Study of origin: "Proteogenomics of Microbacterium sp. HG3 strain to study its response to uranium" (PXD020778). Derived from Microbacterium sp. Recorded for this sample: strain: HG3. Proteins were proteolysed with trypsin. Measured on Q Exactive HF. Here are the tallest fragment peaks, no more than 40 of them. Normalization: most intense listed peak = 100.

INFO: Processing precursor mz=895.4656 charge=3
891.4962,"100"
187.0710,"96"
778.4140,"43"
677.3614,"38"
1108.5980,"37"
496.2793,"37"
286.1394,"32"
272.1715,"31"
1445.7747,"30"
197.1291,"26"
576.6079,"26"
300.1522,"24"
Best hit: PVVEAIAEELGMPTENLLTPEYLR 90%
Elemental formula: C120H194N28O39S; Theoretical neutral mass: 2683.3779 Da; Mass error: -1.1 ppm; Backbone bonds with an ion: 7 of 23; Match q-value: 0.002; Measured neutral mass: 2683.375 Da
Assignments: 197.1291 -> b2, 496.2793 -> b5, 677.3614 -> y5, 778.4140 -> y6, 891.4962 -> y7, 1108.5980 -> b11, 1445.7747 -> y12